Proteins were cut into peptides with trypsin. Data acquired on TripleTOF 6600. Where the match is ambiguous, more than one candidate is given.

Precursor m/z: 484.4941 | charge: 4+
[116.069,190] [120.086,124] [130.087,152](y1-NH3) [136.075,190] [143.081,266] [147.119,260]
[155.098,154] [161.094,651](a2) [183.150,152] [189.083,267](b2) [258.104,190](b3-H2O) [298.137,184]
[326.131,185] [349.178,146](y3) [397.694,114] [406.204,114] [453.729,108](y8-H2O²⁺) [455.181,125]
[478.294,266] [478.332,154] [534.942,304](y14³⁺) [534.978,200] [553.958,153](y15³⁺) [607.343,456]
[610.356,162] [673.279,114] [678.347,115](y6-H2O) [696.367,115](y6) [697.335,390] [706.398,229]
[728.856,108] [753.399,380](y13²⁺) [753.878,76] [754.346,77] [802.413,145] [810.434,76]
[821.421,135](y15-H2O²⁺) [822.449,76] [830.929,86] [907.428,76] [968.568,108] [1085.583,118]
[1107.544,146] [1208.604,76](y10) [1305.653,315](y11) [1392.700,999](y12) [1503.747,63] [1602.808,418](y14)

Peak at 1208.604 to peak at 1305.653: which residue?
Subtraction gives 97.049, which matches the residue mass of proline (P) (97.053).

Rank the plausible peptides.
#1 STSGPISPFHDIPLHSDK: near certain

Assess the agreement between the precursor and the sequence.
The calculated m/z equals 484.4956; accordingly, the error equals -3.1 ppm.